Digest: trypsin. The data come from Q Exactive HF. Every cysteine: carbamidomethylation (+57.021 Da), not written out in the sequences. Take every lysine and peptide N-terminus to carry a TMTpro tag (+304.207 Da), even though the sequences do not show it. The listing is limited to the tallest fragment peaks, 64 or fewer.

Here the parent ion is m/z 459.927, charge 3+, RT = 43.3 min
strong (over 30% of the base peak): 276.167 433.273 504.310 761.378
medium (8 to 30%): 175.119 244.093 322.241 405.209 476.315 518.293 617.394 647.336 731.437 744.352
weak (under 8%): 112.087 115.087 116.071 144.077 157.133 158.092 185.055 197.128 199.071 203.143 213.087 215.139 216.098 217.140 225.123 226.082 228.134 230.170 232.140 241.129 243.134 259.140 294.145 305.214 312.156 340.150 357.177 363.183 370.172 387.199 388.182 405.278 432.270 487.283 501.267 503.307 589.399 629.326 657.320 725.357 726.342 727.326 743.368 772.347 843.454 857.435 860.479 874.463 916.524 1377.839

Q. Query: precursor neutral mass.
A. It comes to 1376.759 Da, via (m/z − 1.00728) × 3.

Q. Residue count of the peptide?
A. 9 residues in total.

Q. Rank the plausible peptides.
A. QALNEIETR
Assignment confidence: firm
Competing matches: none

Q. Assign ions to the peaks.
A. 112.087 is immonium R-NH3, 158.092 is y1-NH3, 175.119 is y1, 215.139 is internal EI-CO, 216.098 is internal NE-CO, 225.123 is internal EI-H2O, 226.082 is internal NE-H2O, 228.134 is internal LN, 243.134 is internal EI, 244.093 is internal NE, 259.140 is y2-NH3, 276.167 is y2, 305.214 is intact tag, 357.177 is internal LNE, 387.199 is y3-H2O, 388.182 is y3-NH3, 405.209 is y3, 405.278 is a1, 433.273 is b1, 476.315 is a2, 487.283 is b2-NH3, 501.267 is y4-NH3, 504.310 is b2, 518.293 is y4, 589.399 is a3, 617.394 is b3, 629.326 is y5-H2O, 647.336 is y5, 731.437 is b4, 743.368 is y6-H2O, 744.352 is y6-NH3, 761.378 is y6, 843.454 is b5-NH3, 857.435 is y7-NH3, 860.479 is b5, 874.463 is y7

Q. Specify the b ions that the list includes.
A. b1, b2, b3, b4 and b5.

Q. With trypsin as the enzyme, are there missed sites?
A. Zero.